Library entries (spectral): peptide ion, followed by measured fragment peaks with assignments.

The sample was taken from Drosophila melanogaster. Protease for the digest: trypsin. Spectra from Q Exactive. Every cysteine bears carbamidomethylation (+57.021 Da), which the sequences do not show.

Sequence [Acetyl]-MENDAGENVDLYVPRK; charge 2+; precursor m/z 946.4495
{134.9932, 82}
{136.0611, 50}
{152.0569, 61}
{159.1128, 32}
{160.0426, 103}
{174.0579, 90} (b1)
{176.0198, 96}
{178.0531, 486}
{180.0487, 39}
{194.0306, 56}
{205.0358, 34}
{210.0055, 54}
{210.0251, 999}
{210.0448, 56}
{211.0089, 126}
{212.0221, 72}
{212.0407, 129}
{226.0822, 39}
{229.1178, 32}
{232.1402, 78}
{244.0627, 37}
{244.0920, 65} (DAG internal)
{255.0968, 120}
{265.9599, 39}
{272.1716, 84}
{303.1016, 68} (b2)
{306.1600, 115}
{341.1086, 90} (END-H2O internal)
{342.0919, 48}
{359.1195, 104} (END internal)
{372.0512, 38}
{372.1761, 43}
{400.2665, 317} (y3)
{438.1970, 97}
{499.3340, 139} (y4)
{532.1719, 138} (b4)
{540.9367, 37}
{603.2059, 62} (b5)
{660.2299, 35} (b6)
{662.3945, 107} (y5)
{680.8615, 42} (y12++)
{723.3423, 45}
{775.4807, 125} (y6)
{789.2568, 50} (b7)
{890.5114, 139} (y7)
{937.4396, 34} (precursor-H2O++)
{937.9278, 39} (precursor-NH3++)
{988.4338, 41}
{989.5930, 49} (y8)
{1002.3779, 111} (b9)
{1010.8017, 39}
{1020.1298, 39}
{1051.8170, 49}
{1052.1364, 42}
{1052.4718, 88}
{1103.6245, 109} (y9)
{1216.0509, 71}
{1217.0381, 50}
{1232.6494, 45} (y10)
{1289.6882, 233} (y11)
{1358.6191, 42}
{1360.7274, 78} (y12)
{1589.2816, 36}
{1589.7521, 51}
Estimated confidence: 99%

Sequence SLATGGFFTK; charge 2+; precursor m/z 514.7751
{72.0813, 227}
{84.0444, 38}
{84.0811, 69} (imm. K-NH3)
{85.0110, 106}
{86.0968, 999} (imm. L/I)
{87.0556, 40}
{92.0168, 170}
{102.0551, 49}
{103.0214, 31}
{120.0807, 579} (imm. F)
{129.1019, 98} (y1-H2O)
{134.9929, 36}
{136.0753, 67}
{147.1127, 77} (y1)
{160.0425, 69}
{173.0917, 29} (AT internal)
{173.1281, 762} (a2)
{175.1185, 48}
{176.0194, 106}
{178.0528, 358}
{185.1644, 143}
{194.0301, 44}
{199.1803, 46}
{201.1228, 326} (b2)
{210.0247, 294}
{212.0399, 90}
{213.1595, 34}
{217.1332, 28}
{228.0141, 372}
{230.1127, 39} (ATG internal)
{233.1642, 352}
{248.1600, 52} (y2)
{257.1604, 31}
{258.1436, 69}
{261.1594, 57}
{263.1001, 35}
{272.1594, 36} (b3)
{275.1701, 50}
{279.0967, 63}
{376.2201, 159}
{392.1806, 32}
{395.2293, 54} (y3)
{405.7115, 31} (y8-H2O++)
{426.1635, 42}
{432.7569, 27}
{441.2690, 184}
{460.2858, 30}
{486.2909, 27}
{489.3056, 43}
{573.3719, 27}
{584.3614, 33}
{652.3639, 74}
{656.3387, 96} (y6)
{702.4120, 30}
{757.3868, 118} (y7)
{767.3876, 160}
{784.4780, 38}
{801.4011, 33}
{810.4133, 51} (y8-H2O)
{817.4391, 177}
{828.4232, 234} (y8)
{912.5042, 39}
{914.4553, 74}
{930.5173, 31}
Estimated confidence: 99%

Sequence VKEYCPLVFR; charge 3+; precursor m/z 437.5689
{92.0169, 148}
{98.9846, 23}
{101.0061, 37}
{102.0555, 28} (imm. E)
{103.0217, 60}
{104.0534, 23}
{110.0714, 37}
{115.0216, 52}
{115.0867, 22}
{116.0168, 35}
{116.9828, 87}
{120.0806, 103} (imm. F)
{121.0321, 39}
{123.9887, 44}
{129.1020, 129}
{133.0430, 51} (imm. C(cam))
{134.9932, 79}
{136.0755, 197} (imm. Y)
{143.0162, 25}
{143.1178, 28}
{147.1125, 35}
{152.0705, 25}
{158.0928, 24} (y1-NH3)
{160.0425, 117}
{171.1492, 36}
{175.1188, 135} (y1)
{176.0193, 89}
{178.0530, 472}
{183.1493, 51}
{192.0155, 37}
{192.9987, 32}
{194.0304, 60}
{210.0251, 999}
{211.0098, 22}
{211.1441, 37} (b2-NH3)
{212.0208, 39}
{212.0409, 142}
{214.0368, 44}
{220.9259, 32}
{224.0021, 28}
{225.9990, 30}
{226.9861, 664}
{241.0373, 26}
{243.9931, 27}
{246.6451, 26}
{265.9598, 51}
{267.1573, 55}
{267.9592, 29}
{292.9303, 23}
{304.1486, 23}
{305.1606, 54} (y2-NH3)
{310.2124, 22} (PLV internal)
{316.2000, 50} (y5++)
{322.1877, 122} (y2)
{326.0091, 30}
{340.6554, 25} (b5++)
{402.9667, 57}
{421.2548, 237} (y3)
{435.2016, 24}
{534.3393, 97} (y4)
{536.2487, 23}
{631.3897, 167} (y5)
{680.3040, 57} (b5)
{758.3616, 24}
Estimated confidence: 99%